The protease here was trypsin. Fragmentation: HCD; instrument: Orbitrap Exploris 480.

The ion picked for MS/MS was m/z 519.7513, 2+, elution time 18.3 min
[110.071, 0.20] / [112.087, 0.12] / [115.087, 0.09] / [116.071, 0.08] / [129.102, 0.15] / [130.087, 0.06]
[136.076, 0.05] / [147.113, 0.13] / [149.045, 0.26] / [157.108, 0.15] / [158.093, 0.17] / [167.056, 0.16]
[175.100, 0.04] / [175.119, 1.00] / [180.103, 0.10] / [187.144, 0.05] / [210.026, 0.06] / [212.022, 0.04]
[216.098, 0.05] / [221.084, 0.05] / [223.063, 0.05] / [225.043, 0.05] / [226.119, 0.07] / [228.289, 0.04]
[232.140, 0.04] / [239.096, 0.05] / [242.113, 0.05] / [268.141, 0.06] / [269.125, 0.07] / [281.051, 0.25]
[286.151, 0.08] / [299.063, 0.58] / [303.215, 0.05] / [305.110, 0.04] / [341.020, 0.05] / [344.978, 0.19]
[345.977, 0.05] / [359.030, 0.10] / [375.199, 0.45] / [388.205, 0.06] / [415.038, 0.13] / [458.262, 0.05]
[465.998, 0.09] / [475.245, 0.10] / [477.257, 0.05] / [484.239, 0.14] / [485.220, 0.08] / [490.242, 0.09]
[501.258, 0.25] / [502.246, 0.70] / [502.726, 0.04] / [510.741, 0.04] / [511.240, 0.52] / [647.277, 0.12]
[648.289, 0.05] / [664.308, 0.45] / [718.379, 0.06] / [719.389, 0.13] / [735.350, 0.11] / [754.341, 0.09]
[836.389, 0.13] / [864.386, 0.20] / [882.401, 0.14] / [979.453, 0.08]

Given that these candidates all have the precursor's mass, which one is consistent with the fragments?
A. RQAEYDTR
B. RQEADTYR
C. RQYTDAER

C, RQYTDAER. The b and y ions that match come to 4 for A, 4 for B and 7 for C.

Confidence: 99%
Assignments:
y1	175.119
y3	375.199
y6	754.341
y7	882.401
b5	664.308
b6	735.350
b7	864.386
y1-H2O	157.108
y1-NH3	158.093
y2-H2O	286.151
b2-NH3	268.141
b5-NH3	647.277
a7	836.389
parent-H2O++	510.741
parent-NH3++	511.240
imm R-NH3	112.087
imm Y	136.076